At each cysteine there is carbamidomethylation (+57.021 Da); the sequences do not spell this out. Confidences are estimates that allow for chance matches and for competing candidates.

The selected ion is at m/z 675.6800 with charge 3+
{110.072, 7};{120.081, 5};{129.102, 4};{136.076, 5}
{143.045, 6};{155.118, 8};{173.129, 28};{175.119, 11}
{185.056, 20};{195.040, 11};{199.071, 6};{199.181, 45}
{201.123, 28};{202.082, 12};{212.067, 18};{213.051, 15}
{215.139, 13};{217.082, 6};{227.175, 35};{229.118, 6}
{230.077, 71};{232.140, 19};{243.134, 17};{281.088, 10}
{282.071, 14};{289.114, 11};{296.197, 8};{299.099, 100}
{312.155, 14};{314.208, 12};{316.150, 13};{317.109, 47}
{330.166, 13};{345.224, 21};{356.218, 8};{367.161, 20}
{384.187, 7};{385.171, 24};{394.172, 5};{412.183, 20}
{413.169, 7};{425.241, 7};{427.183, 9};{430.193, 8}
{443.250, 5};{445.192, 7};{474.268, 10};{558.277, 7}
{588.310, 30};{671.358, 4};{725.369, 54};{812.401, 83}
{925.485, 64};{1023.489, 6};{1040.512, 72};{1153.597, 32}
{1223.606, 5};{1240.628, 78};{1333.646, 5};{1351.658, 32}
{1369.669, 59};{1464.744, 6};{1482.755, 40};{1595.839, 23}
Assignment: DNSILLESLDLSHNEIGR (confidence 55%); alternatively DNSLLLESLDLSHNEIGR (confidence 40%)
Measured neutral mass: 2024.018 Da
Matched peaks, assuming the first:
imm H: 110.07
SI-CO internal: 173.13
y_1: 175.12
ES-H2O internal: 199.07
IL-CO internal: 199.18
SI internal: 201.12
a_2: 202.08
b_2-H2O: 212.07
b_2-NH3: 213.05
LE-CO internal: 215.14
ES internal: 217.08
IL internal: 227.18
LD internal: 229.12
b_2: 230.08
y_2: 232.14
LE internal: 243.13
a_3: 289.11
SIL-H2O internal: 296.20
b_3-H2O: 299.10
LES-H2O internal: 312.16
SIL internal: 314.21
SLD internal: 316.15
b_3: 317.11
LES internal: 330.17
y_3: 345.22
LLE internal: 356.22
b_4-H2O: 412.18
b_4-NH3: 413.17
b_4: 430.19
LLES internal: 443.25
ESLD internal: 445.19
y_4: 474.27
y_5: 588.31
y_6: 725.37
y_7: 812.40
y_8: 925.49
y_9-NH3: 1023.49
y_9: 1040.51
y_10: 1153.60
y_11-NH3: 1223.61
y_11: 1240.63
y_12-H2O: 1351.66
y_12: 1369.67
y_13-H2O: 1464.74
y_13: 1482.76
y_14: 1595.84

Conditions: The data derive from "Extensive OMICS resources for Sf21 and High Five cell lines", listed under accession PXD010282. Species listed for the study: Spodoptera frugiperda and Trichoplusia ni. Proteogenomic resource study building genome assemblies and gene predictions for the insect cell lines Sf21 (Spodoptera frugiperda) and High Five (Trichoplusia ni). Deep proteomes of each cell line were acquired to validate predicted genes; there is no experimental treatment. Protein cleavage by trypsin. Peaks come from MaxQuant's processed lists, in which most multiply charged fragments are given as 1+.